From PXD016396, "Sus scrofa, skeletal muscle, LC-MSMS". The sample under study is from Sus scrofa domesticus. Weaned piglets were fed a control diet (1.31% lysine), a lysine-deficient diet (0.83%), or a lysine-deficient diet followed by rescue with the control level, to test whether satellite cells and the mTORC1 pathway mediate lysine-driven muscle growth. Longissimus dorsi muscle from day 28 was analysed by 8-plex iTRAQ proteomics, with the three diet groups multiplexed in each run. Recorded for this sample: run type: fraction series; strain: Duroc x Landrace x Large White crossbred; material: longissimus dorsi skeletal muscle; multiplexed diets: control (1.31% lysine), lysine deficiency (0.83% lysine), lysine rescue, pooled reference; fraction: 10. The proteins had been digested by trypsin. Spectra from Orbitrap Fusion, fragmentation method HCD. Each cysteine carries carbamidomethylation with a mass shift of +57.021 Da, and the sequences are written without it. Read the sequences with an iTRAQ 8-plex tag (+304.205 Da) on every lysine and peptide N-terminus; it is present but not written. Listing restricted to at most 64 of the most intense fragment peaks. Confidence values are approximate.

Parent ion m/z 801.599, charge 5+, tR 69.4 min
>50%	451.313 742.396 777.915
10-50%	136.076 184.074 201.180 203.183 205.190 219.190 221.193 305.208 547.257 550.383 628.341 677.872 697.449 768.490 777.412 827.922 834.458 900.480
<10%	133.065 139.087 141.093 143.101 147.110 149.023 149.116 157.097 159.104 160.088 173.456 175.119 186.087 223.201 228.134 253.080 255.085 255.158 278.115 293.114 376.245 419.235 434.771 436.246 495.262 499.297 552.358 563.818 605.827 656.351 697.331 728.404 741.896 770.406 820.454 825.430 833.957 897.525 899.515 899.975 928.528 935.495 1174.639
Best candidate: MKEEEVEALMAGQEDSNGCINYEAFVK
Confidence in the match: 0.99
Mods: only the fixed ones | Chemical formula: C151[13C]21H275N42[15N]3O57S3 | Bonds covered: 17 of 26 | Measured neutral mass: 4002.959 Da | Order taken from the database: G12-I20, N21-Y22
Annotation: 451.313 [y1 +K], 550.383 [y2 +V], 697.449 [y3 +F], 768.490 [y4 +A], 897.525 [y5 +E], 1174.639 [y7 +NY], 436.246 [b1 +M], 434.771 [b2++ +K], 499.297 [b3++ +E], 563.818 [b4++ +E], 628.341 [b5++ +E], 677.872 [b6++ +V], 742.396 [b7++ +E], 777.915 [b8++ +A], 834.458 [b9++ +L], 899.975 [b10++ +M], 935.495 [b11++ +A], 186.087 [int. GQ], 228.134 [int. IN], 293.114 [int. YE], 136.076 [immonium Y], 305.208 [whole tag], 900.480 [b10++ isotope]